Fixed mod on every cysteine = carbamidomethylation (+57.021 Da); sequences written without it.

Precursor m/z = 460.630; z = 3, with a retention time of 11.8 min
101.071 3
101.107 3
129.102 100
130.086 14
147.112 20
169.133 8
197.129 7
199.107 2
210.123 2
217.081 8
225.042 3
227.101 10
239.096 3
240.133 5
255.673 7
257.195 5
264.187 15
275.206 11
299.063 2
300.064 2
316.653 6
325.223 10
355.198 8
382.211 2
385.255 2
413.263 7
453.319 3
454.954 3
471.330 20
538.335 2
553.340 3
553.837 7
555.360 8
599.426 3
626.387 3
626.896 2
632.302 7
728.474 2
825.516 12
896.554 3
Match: KKQVAPEKPVKK - 99%
Mods: none
From protein: Activated RNA polymerase II transcriptional coactivator p15 (SUB1, P53999)
Location: 28-39
Species: Homo sapiens
Labelled peaks: 129.102 b2²⁺ | 147.112 y1 | 471.330 y4 | 130.086 y1-NH3 | 825.516 y7 | 275.206 y2 | 325.223 int. KPV | 227.101 int. PE | 355.198 int. PEK | 169.133 int. PV-CO | 555.360 b5 | 197.129 int. PV | 413.263 y7²⁺ | 553.837 y10-NH3²⁺ | 257.195 b2 | 599.426 y5 | 454.954 parent-NH3³⁺ | 453.319 y4-H2O | 626.387 y11²⁺ | 896.554 y8 | 101.107 a1 | 553.340 b10²⁺ | 101.071 immonium Q | 538.335 b5-NH3 | 199.107 int. PE-CO | 728.474 y6 | 385.255 b3

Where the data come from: Sample source (organism): Homo sapiens. Conditions of this sample: material: cultured cells; fraction: HILIC fraction 14. The enzyme used for digestion was trypsin. How were the ions fragmented? By HCD.